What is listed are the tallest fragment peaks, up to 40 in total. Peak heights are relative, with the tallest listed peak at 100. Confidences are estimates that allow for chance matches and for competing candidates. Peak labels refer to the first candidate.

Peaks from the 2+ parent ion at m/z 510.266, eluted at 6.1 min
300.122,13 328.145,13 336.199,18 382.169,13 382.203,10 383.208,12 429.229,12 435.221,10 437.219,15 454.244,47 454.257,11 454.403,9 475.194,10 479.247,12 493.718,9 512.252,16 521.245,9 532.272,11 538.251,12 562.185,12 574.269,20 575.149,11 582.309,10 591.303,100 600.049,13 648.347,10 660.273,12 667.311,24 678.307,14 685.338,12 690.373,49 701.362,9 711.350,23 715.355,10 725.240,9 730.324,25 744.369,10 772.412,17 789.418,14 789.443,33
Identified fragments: 383.208 -> y3 +HAR | 454.257 -> y4 +A | 591.303 -> y5 +H | 690.373 -> y6 +V | 789.443 -> y7 +V | 429.229 -> b4 | 437.219 -> y4-NH3 | 574.269 -> y5-NH3 | 772.412 -> y7-NH3 | 336.199 -> internal VVH
Leading candidate: TEVVHAHAR
Chance of being right: 99%
Also possible: n/a
Mods: none
Monoisotopic mass: 1018.5308 Da
Cleavages seen: 5 of 8
Specificity: one end was not made by the enzyme
Stretches of unproven order: T1-E2, H7-R9

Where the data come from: Sample details: organism: Macaca fascicularis; material: sperm. Protein cleavage by trypsin. Spectrometer: timsTOF Pro.